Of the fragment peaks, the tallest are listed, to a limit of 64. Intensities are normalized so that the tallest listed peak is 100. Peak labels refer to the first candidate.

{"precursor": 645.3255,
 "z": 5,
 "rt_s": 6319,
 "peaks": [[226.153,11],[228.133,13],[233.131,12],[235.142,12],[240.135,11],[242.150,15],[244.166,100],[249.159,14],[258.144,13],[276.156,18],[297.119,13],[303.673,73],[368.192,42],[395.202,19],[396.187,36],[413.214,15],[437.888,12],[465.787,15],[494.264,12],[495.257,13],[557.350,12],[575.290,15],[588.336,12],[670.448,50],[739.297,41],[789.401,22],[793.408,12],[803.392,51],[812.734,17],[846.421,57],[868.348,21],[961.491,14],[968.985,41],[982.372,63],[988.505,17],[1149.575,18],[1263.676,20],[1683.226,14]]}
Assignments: 276.156 (y2 +EK); 961.491 (y8); 575.290 (y10++ +ST); 494.264 (y13+++ +AFL); 968.985 (y17++); 413.214 (b5); 258.144 (y2-H2O); 297.119 (b4-NH3); 395.202 (b5-H2O); 396.187 (b5-NH3); 495.257 (b6-NH3); 228.133 (AGV internal)
Hits:
1) QGAGVVYLDVFHPDIMAFLSTKKENADEK, 0.90
PTMs: none
Molecular formula: C145H224N36O45S
Share of listed intensity explained: 23%
Bond coverage: 6 of 28
From protein: Ribonucleoside-diphosphate reductase (nrdE, A0AAX1K5T3)
Residues: 246-274
Order not fixed by the main ion series: Q1-V5, V6-H12, P13-M16, A17-L19, S20-T21, K22-D27, E28-K29

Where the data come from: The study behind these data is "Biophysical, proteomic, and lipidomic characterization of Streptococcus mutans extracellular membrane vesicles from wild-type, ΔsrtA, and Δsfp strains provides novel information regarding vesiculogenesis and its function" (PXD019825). The sample was prepared from Streptococcus mutans serotype C. Conditions of this sample: material: cytoplasmic membrane; medium: Terleckyj defined medium; genotype: wild type. Proteolysis was carried out with trypsin. Data were collected on Q Exactive HF.